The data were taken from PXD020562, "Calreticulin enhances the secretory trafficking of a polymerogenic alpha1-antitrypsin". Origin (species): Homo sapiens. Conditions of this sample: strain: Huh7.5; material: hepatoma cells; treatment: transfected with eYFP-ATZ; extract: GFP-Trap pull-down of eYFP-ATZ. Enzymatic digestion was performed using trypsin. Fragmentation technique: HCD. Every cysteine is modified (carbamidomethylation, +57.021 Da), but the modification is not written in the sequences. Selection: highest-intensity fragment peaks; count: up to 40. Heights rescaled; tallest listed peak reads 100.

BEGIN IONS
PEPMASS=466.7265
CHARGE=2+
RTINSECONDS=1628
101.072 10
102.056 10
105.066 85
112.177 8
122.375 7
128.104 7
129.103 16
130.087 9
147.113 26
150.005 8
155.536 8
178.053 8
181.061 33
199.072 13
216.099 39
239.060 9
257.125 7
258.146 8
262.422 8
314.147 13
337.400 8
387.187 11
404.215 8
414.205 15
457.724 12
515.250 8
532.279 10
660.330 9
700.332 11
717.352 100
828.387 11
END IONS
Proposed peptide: SQGQQQEK (0.99)
Molecular formula: C36H61N13O16
Theoretical neutral mass: 931.4359 Da
Precursor mass error: +2.7 ppm
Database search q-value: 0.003
Ion assignments: 147.113 = y1 | 404.215 = y3 | 532.279 = y4 | 660.330 = y5 | 717.352 = y6 | 216.099 = b2 | 129.103 = y1-H2O | 130.087 = y1-NH3 | 258.146 = y2-H2O | 387.187 = y3-NH3 | 515.250 = y4-NH3 | 700.332 = y6-NH3 | 828.387 = y7-NH3 | 414.205 = y7-H2O(2+) | 199.072 = b2-NH3 | 457.724 = parent-H2O(2+) | 257.125 = QQ internal | 314.147 = QGQ internal | 101.072 = Q immonium | 102.056 = E immonium